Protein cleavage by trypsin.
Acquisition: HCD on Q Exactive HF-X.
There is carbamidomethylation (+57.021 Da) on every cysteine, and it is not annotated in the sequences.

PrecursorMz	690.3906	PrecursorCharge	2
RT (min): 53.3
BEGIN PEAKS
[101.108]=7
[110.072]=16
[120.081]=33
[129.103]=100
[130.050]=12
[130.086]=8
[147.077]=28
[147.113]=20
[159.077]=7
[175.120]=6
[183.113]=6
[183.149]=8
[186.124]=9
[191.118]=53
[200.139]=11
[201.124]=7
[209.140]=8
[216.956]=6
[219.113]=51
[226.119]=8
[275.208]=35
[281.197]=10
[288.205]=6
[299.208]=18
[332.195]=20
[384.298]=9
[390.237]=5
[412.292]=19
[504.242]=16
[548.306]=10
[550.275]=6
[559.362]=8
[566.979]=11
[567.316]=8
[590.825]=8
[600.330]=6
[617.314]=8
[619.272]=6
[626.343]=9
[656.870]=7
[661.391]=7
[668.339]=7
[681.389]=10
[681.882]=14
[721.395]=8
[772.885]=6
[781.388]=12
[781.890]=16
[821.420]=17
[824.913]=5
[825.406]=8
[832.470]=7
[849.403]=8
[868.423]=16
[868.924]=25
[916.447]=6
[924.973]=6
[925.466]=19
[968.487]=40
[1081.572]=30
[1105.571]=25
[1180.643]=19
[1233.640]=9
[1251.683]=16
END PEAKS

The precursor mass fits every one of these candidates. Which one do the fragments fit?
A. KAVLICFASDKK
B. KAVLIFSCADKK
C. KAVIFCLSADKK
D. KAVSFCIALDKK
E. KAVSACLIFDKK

C, peptide KAVIFCLSADKK.

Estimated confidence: 0.99
Labelled peaks: {"101.108": "a(1)", "120.081": "immonium F", "129.103": "y(1)-18", "130.086": "y(1)-17", "147.113": "y(1)", "159.077": "int SA", "183.113": "b(2)-17", "200.139": "b(2)", "201.124": "int LS", "275.208": "y(2)", "281.197": "b(3)-18", "299.208": "b(3)", "384.298": "a(4)", "390.237": "y(3)", "412.292": "b(4)", "548.306": "y(5)", "559.362": "b(5)", "590.825": "y(10)^2", "626.343": "y(11)^2", "661.391": "y(6)", "681.389": "prec-18^2", "681.882": "prec-17^2", "821.420": "y(7)", "832.470": "b(7)", "968.487": "y(8)", "1081.572": "y(9)", "1105.571": "b(10)", "1180.643": "y(10)", "1251.683": "y(11)"}